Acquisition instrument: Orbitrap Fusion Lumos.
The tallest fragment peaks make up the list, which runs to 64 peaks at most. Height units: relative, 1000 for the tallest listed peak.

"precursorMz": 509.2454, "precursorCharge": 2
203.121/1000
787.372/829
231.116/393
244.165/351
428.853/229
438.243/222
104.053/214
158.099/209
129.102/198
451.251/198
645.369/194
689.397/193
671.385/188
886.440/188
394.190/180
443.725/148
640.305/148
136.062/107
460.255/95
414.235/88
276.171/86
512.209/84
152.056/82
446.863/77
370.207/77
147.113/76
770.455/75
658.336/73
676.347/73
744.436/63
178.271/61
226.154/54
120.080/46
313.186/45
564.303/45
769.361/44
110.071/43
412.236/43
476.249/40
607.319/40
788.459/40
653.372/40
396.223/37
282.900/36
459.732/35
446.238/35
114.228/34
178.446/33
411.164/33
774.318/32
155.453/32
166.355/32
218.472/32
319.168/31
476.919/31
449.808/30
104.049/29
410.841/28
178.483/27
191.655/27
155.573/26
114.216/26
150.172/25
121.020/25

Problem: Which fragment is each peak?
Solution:
ion	m/z
y1 +K	147.113
y2 +P	244.165
y3 +S[Phospho]	411.164
y4 +T	512.209
y5 +K	640.305
y6 +F	787.372
y6++	394.190
y7 +V	886.440
y7++	443.725
b2 +MV	231.116
b5 +FKT	607.319
b6 +S[Phospho]	774.318
y1-H2O	129.102
y2-H2O	226.154
y3-H3PO4	313.186
y4-H3PO4	414.235
y6-H3PO4	689.397
y6-H2O	769.361
y7-H3PO4	788.459
b6-H3PO4	676.347
a2	203.121
precursor-H3PO4++	460.255
internal-FK	276.171
Imm-M	104.053
Imm-F	120.080

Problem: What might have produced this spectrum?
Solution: MVFKTS[Phospho]PK
How sure: confident